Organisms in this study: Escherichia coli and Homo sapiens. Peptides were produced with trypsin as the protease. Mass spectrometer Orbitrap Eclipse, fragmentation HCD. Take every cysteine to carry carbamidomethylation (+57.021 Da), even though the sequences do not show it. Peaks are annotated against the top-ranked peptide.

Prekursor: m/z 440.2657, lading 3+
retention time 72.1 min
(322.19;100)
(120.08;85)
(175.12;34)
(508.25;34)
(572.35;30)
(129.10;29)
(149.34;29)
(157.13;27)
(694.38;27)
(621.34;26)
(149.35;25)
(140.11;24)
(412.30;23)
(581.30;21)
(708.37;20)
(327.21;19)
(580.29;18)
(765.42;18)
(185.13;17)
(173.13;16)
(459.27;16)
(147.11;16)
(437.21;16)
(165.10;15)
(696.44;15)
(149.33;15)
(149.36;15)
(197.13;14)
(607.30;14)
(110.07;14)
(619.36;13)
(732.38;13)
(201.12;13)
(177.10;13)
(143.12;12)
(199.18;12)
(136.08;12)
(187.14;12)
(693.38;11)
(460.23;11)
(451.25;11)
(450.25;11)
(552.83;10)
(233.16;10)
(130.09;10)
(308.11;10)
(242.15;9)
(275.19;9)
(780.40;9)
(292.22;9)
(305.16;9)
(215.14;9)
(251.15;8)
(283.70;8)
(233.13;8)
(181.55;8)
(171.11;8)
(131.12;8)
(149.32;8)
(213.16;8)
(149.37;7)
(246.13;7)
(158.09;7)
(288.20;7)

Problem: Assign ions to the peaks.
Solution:
175.12	y1 +R
322.19	y2 +F
437.21	y3 +D
508.25	y4 +A
621.34	y5 +L
708.37	y6 +S
129.10	b2++ +KK
158.09	y1-NH3
305.16	y2-NH3
120.08	imm. F

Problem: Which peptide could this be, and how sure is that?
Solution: KKLQLSLADFR, probability 99%